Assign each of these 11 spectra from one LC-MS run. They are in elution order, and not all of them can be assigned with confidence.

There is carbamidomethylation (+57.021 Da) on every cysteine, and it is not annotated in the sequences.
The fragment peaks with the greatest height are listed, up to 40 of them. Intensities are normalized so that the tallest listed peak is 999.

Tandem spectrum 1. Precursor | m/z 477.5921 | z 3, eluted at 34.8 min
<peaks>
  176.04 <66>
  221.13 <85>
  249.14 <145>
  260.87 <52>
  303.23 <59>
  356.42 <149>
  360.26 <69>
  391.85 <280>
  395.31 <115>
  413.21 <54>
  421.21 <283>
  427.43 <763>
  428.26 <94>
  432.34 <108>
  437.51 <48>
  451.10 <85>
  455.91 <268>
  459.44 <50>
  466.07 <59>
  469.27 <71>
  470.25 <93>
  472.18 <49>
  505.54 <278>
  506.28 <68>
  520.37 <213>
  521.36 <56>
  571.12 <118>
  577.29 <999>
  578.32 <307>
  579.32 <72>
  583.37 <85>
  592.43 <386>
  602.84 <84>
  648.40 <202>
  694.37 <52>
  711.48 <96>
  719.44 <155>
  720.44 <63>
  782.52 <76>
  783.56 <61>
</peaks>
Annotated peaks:
- y4(2+), 260.87
- b6(2+), 356.42
- y7(2+), 360.26
- b7(2+), 391.85
- y3, 421.21
- b8(2+), 427.43
- b9(2+), 455.91
- b4, 470.25
- b10(2+), 505.54
- y4, 520.37
- y4 13C, 521.36
- b11(2+), 571.12
- y5, 577.29
- y5 13C, 578.32
- b5, 583.37
- y6, 648.40
- b6, 711.48
- y7, 719.44
- y7 13C, 720.44
- b7, 782.52
Top candidate: RALEIQAAGVMDR as its M+1 isotope (prob. 90%)
PTMs: none
Molecular formula: C59H104N20O19S
Measured neutral mass: 1429.754 Da (M+1 peak)

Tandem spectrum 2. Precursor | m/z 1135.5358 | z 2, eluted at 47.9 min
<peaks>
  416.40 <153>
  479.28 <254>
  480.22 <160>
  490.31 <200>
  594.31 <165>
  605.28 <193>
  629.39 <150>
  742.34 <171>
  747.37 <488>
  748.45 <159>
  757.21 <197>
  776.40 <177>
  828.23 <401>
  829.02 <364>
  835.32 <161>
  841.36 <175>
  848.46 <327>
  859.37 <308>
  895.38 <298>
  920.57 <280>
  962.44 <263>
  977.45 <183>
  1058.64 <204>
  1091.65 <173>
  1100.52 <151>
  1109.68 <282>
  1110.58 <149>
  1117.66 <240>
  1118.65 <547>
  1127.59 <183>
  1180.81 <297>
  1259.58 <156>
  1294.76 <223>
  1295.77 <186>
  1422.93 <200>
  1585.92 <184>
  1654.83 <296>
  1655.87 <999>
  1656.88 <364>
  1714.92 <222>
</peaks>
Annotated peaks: no ion series assigned
Top candidate: no peptide assigned
Measured neutral mass: 2269.057 Da

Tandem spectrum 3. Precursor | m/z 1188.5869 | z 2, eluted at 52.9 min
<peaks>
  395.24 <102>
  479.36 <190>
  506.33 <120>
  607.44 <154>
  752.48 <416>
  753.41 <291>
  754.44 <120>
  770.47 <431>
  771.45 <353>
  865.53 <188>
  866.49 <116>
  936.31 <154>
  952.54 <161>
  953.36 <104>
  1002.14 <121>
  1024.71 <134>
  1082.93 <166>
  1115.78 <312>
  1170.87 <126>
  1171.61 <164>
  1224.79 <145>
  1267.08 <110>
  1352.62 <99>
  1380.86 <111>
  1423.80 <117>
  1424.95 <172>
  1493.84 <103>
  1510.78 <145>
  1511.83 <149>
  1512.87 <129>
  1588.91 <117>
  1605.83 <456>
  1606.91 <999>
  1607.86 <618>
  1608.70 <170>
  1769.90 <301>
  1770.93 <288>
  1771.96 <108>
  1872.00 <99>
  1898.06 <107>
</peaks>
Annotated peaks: no ion series assigned
Top candidate: unidentified
Measured neutral mass: 2375.159 Da

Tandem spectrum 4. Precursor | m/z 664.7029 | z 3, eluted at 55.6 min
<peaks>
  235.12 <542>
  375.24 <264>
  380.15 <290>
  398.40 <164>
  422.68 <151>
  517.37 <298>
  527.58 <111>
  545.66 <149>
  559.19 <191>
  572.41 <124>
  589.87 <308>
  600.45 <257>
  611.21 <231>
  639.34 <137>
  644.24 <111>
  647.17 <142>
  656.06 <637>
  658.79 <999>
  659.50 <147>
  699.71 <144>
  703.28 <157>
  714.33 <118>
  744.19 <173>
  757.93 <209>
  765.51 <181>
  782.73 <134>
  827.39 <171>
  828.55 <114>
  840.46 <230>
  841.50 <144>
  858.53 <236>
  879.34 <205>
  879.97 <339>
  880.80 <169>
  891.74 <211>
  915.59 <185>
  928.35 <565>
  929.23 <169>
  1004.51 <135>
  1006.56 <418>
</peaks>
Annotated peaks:
- b2, 235.12
- y3, 375.24
- b3-H2O, 380.15
- p-H2O(3+), 658.79
- b13(2+), 703.28
- y7, 840.46
- y7 13C, 841.50
- y16(2+), 879.97
- y17(2+), 928.35
Top candidate: HPYTIGLLGSLPRPDLDK (prob. 65%)
Measured neutral mass: 1991.087 Da

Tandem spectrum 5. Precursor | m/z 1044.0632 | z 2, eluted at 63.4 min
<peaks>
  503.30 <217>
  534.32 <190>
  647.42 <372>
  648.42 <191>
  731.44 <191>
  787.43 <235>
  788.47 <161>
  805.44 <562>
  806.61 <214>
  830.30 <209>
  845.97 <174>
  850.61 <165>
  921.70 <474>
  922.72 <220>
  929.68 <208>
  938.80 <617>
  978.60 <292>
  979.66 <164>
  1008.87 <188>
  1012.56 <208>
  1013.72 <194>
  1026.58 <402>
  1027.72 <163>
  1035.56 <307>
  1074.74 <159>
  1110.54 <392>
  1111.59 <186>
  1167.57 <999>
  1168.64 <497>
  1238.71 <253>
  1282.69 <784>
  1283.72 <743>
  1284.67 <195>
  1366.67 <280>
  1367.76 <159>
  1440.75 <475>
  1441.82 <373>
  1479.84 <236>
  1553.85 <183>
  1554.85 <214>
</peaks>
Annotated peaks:
- b5, 534.32
- b6, 647.42
- b6 13C, 648.42
- b8-H2O, 787.43
- b8, 805.44
- b8 13C, 806.61
- y14(2+), 845.97
- y10, 1282.69
- y10 13C, 1283.72
- y11-NH3, 1366.67
- y11-NH3 13C, 1367.76
- y12, 1440.75
- y12 13C, 1441.82
- y13, 1553.85
- y13 13C, 1554.85
Top candidate: VLAIHLGTPPTSFTWQYR (prob. 60%)
Measured neutral mass: 2086.112 Da

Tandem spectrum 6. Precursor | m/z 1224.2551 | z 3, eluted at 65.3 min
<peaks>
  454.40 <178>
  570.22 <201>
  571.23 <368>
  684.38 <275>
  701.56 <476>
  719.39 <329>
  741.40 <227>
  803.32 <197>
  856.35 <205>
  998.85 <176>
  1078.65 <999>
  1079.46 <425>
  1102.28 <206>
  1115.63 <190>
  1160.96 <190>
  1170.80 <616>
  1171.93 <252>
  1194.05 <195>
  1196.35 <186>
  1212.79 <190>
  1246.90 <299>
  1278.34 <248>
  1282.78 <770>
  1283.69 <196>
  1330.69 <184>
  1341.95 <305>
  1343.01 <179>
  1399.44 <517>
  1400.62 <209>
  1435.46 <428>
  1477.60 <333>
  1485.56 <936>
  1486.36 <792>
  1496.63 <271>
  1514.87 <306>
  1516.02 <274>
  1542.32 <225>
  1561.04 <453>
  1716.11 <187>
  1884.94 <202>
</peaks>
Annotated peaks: no ion series assigned
Top candidate: no confident match
Measured neutral mass: 3669.743 Da

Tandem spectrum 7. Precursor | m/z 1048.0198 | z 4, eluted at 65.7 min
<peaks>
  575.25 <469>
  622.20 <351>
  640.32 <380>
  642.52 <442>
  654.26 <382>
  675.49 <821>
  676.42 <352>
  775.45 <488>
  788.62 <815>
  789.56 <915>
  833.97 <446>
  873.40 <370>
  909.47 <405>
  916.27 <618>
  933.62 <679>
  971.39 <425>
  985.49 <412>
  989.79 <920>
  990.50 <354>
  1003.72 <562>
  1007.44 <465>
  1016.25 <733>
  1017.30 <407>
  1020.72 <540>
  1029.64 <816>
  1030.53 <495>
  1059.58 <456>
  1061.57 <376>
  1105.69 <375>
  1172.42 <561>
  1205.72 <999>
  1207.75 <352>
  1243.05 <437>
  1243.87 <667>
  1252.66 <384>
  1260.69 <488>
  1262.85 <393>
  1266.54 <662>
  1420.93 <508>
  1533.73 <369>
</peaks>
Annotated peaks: no ion series assigned
Top candidate: unassigned
Measured neutral mass: 4188.050 Da

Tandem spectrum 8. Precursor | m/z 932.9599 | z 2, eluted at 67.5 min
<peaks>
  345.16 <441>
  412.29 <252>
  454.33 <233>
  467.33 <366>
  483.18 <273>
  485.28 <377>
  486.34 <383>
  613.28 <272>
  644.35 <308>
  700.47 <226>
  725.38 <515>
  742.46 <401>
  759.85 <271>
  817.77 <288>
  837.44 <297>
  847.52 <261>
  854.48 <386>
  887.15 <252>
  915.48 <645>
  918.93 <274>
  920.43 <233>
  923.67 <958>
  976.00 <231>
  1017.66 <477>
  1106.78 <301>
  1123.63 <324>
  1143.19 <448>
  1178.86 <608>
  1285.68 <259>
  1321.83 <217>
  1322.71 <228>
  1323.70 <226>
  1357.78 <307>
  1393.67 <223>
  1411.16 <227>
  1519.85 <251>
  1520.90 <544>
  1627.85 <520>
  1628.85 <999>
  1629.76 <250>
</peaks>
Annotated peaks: no ion series assigned
Top candidate: unassigned
Measured neutral mass: 1863.905 Da

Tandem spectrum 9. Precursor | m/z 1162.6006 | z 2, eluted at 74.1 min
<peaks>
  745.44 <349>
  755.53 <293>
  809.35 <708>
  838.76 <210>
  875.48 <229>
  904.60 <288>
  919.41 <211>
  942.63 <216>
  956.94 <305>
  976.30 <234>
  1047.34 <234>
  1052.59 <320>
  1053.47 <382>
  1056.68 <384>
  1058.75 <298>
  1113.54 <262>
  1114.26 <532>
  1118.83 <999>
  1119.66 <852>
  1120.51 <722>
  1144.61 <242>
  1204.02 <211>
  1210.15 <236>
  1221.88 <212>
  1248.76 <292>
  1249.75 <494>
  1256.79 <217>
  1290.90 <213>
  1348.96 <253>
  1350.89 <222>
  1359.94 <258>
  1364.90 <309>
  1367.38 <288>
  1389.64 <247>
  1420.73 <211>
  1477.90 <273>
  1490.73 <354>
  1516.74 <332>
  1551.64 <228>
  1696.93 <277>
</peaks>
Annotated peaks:
- y7, 745.44
- y19(2+), 1056.68
- y11, 1221.88
- y12, 1350.89
Top candidate: IVPATAEEYEAEYLSLDLAVK (prob. 60%)
Measured neutral mass: 2323.187 Da

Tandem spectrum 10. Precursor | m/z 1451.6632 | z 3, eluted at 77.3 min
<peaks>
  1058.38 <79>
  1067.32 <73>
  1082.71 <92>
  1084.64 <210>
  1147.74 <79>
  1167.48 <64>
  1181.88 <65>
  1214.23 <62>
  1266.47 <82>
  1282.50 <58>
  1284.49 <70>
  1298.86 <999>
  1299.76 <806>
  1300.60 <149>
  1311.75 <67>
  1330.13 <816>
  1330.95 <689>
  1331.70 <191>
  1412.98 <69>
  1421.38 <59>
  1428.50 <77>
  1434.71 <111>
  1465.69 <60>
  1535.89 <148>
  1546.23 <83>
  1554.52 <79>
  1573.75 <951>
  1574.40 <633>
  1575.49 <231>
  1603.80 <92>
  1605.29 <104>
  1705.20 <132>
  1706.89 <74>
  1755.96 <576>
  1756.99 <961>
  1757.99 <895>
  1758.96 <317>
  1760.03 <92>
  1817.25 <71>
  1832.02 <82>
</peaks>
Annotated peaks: no ion series assigned
Top candidate: unidentified
Measured neutral mass: 4351.968 Da

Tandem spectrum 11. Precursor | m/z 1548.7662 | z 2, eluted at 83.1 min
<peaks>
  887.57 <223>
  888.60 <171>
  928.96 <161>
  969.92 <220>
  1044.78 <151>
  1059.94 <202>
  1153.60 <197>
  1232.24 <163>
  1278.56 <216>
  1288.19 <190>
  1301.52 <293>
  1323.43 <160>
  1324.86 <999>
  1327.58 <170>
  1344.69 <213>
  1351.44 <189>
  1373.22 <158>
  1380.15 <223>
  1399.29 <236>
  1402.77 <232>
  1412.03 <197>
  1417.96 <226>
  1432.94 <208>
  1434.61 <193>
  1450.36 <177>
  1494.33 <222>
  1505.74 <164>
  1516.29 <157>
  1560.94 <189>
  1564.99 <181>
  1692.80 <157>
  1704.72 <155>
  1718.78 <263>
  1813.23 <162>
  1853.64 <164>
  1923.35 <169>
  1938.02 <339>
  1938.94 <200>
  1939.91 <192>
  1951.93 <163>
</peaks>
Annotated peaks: no ion series assigned
Top candidate: not identified
Measured neutral mass: 3095.518 Da

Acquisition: Taxonomy: Cutibacterium granulosum DSM 20700. The protein sample was treated with trypsin for digestion. Fragmentation: CID; instrument: Orbitrap Fusion Lumos. Fragment tolerance: 0.5 m/z.